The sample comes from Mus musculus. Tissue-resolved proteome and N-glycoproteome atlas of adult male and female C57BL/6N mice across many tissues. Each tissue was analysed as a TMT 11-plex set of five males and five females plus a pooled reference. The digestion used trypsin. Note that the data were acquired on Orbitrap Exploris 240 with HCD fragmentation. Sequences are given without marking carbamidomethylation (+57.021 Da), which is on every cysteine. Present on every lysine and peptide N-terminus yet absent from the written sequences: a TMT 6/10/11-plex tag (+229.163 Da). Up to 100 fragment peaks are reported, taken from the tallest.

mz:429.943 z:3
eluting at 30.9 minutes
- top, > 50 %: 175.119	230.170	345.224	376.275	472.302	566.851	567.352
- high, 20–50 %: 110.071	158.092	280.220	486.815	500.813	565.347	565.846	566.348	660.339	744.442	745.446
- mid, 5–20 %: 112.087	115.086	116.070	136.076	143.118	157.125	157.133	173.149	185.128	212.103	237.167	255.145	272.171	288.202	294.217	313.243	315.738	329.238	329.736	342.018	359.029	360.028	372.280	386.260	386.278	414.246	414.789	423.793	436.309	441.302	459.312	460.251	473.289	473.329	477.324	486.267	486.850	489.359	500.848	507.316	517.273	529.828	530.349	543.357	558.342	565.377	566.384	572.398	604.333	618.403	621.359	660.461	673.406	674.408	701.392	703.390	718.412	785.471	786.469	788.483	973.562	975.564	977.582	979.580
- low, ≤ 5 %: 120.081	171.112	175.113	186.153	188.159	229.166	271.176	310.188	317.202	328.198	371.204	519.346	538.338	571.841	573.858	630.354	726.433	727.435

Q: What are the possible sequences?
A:
- KALGN(deam)GLR, probability 99%

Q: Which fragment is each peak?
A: {"230.17": "whole tag", "345.22": "y3", "472.30": "b5 2+", "175.12": "y1", "500.81": "b6 2+", "158.09": "y1-NH3", "701.39": "y7", "329.74": "b2 2+", "294.22": "b1 2+", "517.27": "y5", "414.79": "b4 2+", "386.28": "b3 2+", "112.09": "R-NH3 immonium", "288.20": "y2", "460.25": "y4", "271.18": "y2-NH3", "630.35": "y6", "328.20": "y3-NH3"}

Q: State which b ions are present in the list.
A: b1, b2, b3, b4, b5 and b6.

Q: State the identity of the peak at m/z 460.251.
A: What appears at m/z 460.251 is y4, namely the last 4 residues (NGLR), charge 1+.

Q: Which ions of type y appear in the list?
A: y1, y2, y3, y4, y5, y6 and y7.